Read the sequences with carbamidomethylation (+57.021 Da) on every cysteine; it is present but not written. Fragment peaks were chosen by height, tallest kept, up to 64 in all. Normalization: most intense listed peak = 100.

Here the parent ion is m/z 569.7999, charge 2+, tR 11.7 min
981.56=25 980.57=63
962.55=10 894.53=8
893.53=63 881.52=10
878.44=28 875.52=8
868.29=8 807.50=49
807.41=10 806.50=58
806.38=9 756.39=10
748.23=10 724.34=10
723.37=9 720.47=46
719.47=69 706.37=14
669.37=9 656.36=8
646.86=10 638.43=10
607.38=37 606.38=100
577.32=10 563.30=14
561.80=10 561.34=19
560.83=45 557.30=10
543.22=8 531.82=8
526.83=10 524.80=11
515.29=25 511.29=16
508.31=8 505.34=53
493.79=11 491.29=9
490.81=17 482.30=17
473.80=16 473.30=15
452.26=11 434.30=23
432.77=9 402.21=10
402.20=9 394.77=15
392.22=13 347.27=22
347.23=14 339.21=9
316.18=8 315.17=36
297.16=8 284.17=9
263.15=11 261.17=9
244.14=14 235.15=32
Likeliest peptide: SASSSLTASLSK, secure
Modified residues: none | Bonds covered: 8 of 11 | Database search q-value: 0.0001 | Protein match: 1-phosphatidylinositol 3-phosphate 5-kinase FAB1 (FAB1, P34756)
Peak annotations:
y3 347.27
y4 434.30
y5 505.34
y6 606.38
y7 719.47
y8 806.50
y9 893.53
y10 980.57
y10^2 490.81
y9-H2O 875.52
y10-H2O 962.55
b4-H2O 315.17
b5-H2O 402.21
b6-H2O 515.29
a5 392.22
precursor-H2O^2 560.83
y6 iso1 607.38
y8 iso1 807.41
y9 iso1 894.53
y10 iso1 981.56

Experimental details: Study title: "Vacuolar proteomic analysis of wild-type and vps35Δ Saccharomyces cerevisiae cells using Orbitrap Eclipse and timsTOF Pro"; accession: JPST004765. The sample was sourced from Saccharomyces cerevisiae. Experimental condition: strain: BY4741; material: isolated vacuoles; genotype: vps35 deletion; time: stationary phase. Protease: trypsin. Fragments were measured at unit resolution, so match them within 0.5 m/z.